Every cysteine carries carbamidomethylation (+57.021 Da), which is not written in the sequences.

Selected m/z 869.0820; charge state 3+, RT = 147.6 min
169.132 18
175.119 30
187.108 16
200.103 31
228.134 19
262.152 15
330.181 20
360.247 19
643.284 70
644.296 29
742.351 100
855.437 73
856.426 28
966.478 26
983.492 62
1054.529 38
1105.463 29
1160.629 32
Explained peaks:
175.119: y1
262.152: y2
643.284: y5
742.351: y6
855.437: y7
983.492: y8
1054.529: y9
966.478: y8-NH3
187.108: internal SV
200.103: internal AQ
228.134: internal VQ
Best hit: VVQDSNTDDMIFSVAQIVSYMSR
Reliability: 90%
Other candidates: none
Mass error: +1.6 ppm
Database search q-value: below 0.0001
Species: Ruegeria pomeroyi
Precursor neutral mass: 2604.224 Da

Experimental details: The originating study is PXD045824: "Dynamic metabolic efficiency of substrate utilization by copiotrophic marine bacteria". The study's record names Alteromonas macleodii and Ruegeria pomeroyi DSS-3. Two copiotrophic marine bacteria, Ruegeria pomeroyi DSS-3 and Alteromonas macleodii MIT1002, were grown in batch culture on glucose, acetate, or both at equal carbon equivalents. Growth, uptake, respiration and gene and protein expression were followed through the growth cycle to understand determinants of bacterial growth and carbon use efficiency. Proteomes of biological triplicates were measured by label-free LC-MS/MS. Experimental condition: strain: DSS-3; material: cells; medium: acetate. Digestion was done with trypsin. For these measurements the instrument was Orbitrap Fusion.